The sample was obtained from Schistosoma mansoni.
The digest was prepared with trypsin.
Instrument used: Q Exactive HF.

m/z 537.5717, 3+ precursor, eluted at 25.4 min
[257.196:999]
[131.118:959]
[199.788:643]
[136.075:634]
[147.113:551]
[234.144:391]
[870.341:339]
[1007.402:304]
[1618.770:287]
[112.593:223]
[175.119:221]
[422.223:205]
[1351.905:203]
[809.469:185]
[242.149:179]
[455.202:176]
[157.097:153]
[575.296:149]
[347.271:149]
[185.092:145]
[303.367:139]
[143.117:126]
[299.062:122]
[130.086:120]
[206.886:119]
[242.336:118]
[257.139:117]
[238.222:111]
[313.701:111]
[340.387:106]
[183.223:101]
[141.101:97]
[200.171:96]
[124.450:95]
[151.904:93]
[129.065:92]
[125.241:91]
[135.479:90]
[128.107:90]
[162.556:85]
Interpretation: LQTNFHC(cam)C(cam)GATSSK, 90%
Mods: carbamidomethylation on C7 and carbamidomethylation on C8
Monoisotopic mass: 1609.6977 Da
Backbone bonds with an ion: 6 of 13
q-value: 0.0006
Neutral mass: 1609.693 Da
Order not fixed by the main ion series: L1-Q2, T3-F5, C7-A10, T11-S12
Labelled peaks:
y1-NH3	130.09
y1	147.11
y2	234.14
b2	242.15
y4	422.22
y8	870.34
y9	1007.40